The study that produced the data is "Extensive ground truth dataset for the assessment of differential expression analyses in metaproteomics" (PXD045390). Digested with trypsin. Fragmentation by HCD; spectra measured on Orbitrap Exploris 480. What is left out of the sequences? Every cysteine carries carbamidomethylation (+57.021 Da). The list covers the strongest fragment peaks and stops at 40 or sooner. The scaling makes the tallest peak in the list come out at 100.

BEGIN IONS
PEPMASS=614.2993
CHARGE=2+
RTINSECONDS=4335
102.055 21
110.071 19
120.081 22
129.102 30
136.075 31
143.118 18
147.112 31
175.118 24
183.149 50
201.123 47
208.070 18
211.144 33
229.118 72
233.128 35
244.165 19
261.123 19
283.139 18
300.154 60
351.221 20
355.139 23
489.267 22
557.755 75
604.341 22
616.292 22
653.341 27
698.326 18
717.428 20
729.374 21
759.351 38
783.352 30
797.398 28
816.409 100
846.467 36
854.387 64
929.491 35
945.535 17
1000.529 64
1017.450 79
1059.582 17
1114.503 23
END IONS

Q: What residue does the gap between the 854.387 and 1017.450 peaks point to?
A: Gap 163.063: tyrosine (Y), residue mass 163.063.

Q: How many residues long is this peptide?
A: It has 11 residues.

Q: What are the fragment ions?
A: y1 at 147.112; y7 at 783.352; y8 at 854.387; y9 at 1017.450; y10 at 1114.503; y10^2+ at 557.755; b2 at 211.144; y1-H2O at 129.102; a2 at 183.149; immonium E at 102.055; immonium F at 120.081; immonium Y at 136.075

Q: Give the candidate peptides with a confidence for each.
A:
* LPYADFSSAEK [0.99]
Probable co-eluting peptide: VEAISLADDAPK, 2+, precursor 614.82. Ions: b2 at 229.118; y2 at 244.165; b3 at 300.154; y6 at 616.292; y7 at 729.374; y8 at 816.409; y9 at 929.491; y10 at 1000.529